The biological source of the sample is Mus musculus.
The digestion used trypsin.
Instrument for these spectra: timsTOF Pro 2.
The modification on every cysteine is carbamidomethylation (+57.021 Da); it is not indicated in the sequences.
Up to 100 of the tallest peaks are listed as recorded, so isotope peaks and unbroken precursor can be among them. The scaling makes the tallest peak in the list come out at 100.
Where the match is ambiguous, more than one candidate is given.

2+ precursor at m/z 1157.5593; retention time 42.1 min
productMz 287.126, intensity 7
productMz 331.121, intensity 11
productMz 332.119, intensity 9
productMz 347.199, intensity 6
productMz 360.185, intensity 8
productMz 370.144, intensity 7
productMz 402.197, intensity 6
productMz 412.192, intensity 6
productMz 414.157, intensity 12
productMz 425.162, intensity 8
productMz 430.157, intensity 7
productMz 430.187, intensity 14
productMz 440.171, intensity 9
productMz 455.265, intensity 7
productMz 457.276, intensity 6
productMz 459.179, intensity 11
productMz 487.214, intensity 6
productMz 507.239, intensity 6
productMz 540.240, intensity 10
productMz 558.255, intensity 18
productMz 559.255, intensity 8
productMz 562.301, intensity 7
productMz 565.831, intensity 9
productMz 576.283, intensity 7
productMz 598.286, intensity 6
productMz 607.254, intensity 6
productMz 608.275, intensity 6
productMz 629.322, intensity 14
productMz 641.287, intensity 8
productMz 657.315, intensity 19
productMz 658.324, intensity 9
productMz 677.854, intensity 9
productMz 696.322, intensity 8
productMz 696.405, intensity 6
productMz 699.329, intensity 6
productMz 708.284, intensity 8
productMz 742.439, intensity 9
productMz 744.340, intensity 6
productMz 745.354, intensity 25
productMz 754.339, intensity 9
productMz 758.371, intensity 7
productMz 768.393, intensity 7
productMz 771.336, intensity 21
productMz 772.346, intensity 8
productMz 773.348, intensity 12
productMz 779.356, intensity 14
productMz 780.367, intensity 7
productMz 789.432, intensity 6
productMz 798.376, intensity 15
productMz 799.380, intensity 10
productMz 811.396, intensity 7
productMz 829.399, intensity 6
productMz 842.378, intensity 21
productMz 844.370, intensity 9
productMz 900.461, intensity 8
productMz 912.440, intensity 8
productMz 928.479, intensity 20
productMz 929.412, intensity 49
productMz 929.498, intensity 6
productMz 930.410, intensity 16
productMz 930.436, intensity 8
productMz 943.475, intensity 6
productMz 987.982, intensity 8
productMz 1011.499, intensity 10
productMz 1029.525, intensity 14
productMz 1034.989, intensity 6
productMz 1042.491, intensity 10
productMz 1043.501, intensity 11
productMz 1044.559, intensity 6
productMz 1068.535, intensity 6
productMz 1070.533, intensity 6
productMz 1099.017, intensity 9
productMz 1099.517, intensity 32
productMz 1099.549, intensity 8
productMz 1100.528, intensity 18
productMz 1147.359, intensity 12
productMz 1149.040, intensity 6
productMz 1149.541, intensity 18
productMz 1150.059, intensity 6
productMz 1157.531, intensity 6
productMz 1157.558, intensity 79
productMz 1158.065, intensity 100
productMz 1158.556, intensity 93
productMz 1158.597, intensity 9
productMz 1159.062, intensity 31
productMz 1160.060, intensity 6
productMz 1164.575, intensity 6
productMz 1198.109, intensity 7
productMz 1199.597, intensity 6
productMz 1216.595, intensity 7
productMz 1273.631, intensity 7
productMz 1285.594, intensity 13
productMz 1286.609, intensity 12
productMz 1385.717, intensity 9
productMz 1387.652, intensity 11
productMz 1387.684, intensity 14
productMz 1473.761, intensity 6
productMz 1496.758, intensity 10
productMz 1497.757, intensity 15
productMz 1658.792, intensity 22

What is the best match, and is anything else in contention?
{"VQDSGAVSALTWGLSAYTCATR": "99%"}

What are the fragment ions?
1158.065 (precursor 2+ iso1) | 1157.558 (precursor 2+) | 929.412 (y8) | 1099.517 (y10) | 842.378 (y7) | 771.336 (y6) | 928.479 (b10) | 657.315 (b7) | 558.255 (b6) | 1100.528 (y10 iso1) | 930.410 (y8 iso1) | 798.376 (b9-NH3) | 1029.525 (b11) | 629.322 (a7) | 430.187 (b4) | 1285.594 (y11) | 1043.501 (y9 iso1) | 331.121 (internal-QDS) | 540.240 (b6-H2O) | 1011.499 (b11-H2O) | 799.380 (b9-NH3 iso1) | 1042.491 (y9) | 1099.017 (y21-H2O 2+) | 1385.717 (b14) | 658.324 (b7 iso1) | 772.346 (y6 iso1) | 559.255 (b6 iso1) | 1034.989 (y20-H2O 2+) | 487.214 (b5) | 507.239 (y4) | 608.275 (y5) | 744.340 (b8) | 347.199 (y3) | 402.197 (a4) | 829.399 (y15 2+)

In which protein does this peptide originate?
Solute carrier family 66 member 3 (Slc66a3, Q8C6U2), residues 139 to 160.

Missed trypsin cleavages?
There are none.